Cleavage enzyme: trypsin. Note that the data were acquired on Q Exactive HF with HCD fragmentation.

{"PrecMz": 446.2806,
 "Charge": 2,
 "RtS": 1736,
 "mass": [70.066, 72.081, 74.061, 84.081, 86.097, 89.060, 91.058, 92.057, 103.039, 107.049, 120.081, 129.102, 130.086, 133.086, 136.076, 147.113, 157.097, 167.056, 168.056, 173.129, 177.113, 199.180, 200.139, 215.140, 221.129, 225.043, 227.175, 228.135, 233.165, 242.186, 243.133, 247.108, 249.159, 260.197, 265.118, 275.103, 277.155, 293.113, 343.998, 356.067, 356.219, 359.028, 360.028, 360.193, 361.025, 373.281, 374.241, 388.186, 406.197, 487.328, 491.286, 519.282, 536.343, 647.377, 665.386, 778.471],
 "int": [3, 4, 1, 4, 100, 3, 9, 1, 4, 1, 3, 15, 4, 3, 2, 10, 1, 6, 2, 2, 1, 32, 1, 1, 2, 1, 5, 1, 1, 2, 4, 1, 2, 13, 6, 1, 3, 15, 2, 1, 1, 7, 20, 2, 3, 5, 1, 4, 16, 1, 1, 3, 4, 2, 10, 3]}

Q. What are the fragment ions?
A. {"imm K-NH3": 84.081, "imm L/I": 86.097, "y1-H2O": 129.102, "y1-NH3": 130.086, "imm Y": 136.076, "y1": 147.113, "a2": 199.180, "IE-CO internal": 215.140, "b2": 227.175, "y2-H2O": 242.186, "IE internal": 243.133, "YL-CO internal": 249.159, "y2": 260.197, "EY-CO internal": 265.118, "EY-H2O internal": 275.103, "YL internal": 277.155, "EY internal": 293.113, "b3": 356.219, "y3": 373.281, "IEY-H2O internal": 388.186, "IEY internal": 406.197, "a4": 491.286, "b4": 519.282, "y4": 536.343, "y5-H2O": 647.377, "y5": 665.386, "y6": 778.471}

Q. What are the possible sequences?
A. LIEYLLK (98%)

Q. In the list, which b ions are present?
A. b2, b3 and b4.

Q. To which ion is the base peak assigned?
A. What appears at m/z 86.097 is imm L/I, namely the immonium ion of leucine or isoleucine.

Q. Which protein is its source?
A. Branchpoint-bridging protein (PF3D7_0623600, C6KT72), residues 135 to 141; it is shared, with other genes numbering 1.

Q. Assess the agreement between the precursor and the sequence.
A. The calculated m/z is 446.2811, so the error is -1.2 ppm.